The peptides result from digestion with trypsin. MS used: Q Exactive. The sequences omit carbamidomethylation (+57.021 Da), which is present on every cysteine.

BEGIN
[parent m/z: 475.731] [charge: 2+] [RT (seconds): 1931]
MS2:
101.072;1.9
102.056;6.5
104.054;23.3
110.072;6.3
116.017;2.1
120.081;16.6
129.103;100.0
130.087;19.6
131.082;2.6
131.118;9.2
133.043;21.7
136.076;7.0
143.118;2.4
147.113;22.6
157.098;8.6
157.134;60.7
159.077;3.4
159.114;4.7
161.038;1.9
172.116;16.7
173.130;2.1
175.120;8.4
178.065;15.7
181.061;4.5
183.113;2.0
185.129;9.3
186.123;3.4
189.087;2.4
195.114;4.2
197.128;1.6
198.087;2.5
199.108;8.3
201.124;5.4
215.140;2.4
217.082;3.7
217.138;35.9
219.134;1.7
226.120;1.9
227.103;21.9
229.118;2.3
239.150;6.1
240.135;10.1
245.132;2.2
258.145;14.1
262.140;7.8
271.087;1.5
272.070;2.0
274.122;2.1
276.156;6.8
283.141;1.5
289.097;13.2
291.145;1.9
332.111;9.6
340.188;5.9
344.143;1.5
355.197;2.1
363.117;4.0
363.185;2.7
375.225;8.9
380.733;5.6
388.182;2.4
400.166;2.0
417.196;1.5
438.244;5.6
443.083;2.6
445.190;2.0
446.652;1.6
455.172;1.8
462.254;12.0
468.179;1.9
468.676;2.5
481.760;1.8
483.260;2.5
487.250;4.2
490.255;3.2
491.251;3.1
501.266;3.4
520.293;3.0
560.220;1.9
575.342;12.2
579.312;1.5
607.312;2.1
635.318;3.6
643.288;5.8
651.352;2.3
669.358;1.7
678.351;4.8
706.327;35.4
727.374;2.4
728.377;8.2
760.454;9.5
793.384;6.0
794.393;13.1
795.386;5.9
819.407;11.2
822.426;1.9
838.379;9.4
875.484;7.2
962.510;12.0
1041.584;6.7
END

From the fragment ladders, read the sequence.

Since the precursor at m/z 475.731 has charge 2+, its neutral mass is 949.447 Da.

The y ladder begins at 19.018 (water plus a proton) and is read from the C-terminus:
y1 147.113: +128.095 = K
y2 262.140: +115.027 = D
y3 375.225: +113.085 = L/I
y4 490.255: +115.030 = D
y6 706.327: +216.072 = possibly D + T, or E + S (order not shown)
y7 819.407: +113.080 = L/I
Delta mass, final y ion to intact peptide (MH+): 131.05 = M

The steps fix ML{216.072}DLDK, where a mass stands for residues that they leave open. Each L may be isoleucine.

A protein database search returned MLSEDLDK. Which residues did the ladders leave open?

The gap of 216.072 is SE, calculated 216.075.
Total: 949.443 Da calculated, 949.447 Da from the precursor.

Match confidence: 0.99
Ions assigned: Imm-E at 102.056, Imm-M at 104.054, y1-H2O at 129.103, y1-NH3 at 130.087, y1 at 147.113, a2 at 217.138, b2 at 245.132, y2 at 262.140, internal-SED at 332.111, internal-DLD at 344.143, y3 at 375.225, y4 at 490.255, y6 at 706.327, y7 at 819.407